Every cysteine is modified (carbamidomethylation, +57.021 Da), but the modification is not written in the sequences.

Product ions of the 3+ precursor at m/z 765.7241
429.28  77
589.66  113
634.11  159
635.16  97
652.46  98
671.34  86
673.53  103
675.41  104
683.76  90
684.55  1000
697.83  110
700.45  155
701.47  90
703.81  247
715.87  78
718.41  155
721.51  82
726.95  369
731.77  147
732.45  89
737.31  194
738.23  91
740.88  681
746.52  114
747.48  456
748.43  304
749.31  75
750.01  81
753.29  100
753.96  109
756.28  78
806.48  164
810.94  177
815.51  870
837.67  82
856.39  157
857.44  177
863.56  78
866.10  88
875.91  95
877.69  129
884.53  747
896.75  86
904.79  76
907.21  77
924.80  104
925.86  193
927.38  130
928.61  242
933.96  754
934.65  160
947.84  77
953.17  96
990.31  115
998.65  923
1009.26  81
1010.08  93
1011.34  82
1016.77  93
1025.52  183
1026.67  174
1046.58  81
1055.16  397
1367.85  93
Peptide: DALEVFEEAINNIMPVLEVK plus a sodium ion in place of a proton (+21.982 Da), site not determined - 90%
From protein: Small ribosomal subunit protein uS7 (rpsG, A6QEJ8); Protein positions: 57-76; Protein's organism: Staphylococcus aureus; Measured neutral mass: 2294.150 Da
Assigned peaks: 815.51 = y7+; 928.61 = y8+; 671.34 = y12++; 746.52 = y13++; 810.94 = y14++; 884.53 = y15++; 933.96 = y16++; 998.65 = y17++; 1055.16 = y18++; 429.28 = b4+; 675.41 = b6+; 1367.85 = b12+; 740.88 = b13++; 806.48 = b14++; 904.79 = b16++; 1016.77 = b18-H2O++; 684.55 = y6+ or b12++; 1025.52 = b18++ or y9-NH3+

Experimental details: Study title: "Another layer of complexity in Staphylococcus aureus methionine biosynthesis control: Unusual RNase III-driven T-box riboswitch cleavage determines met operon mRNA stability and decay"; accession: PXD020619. The sample was sourced from Staphylococcus aureus subsp. aureus str. Newman. Enzyme used for proteolysis: trypsin. The data were collected using CID fragmentation. MS2 resolution: low (0.5 m/z tolerance).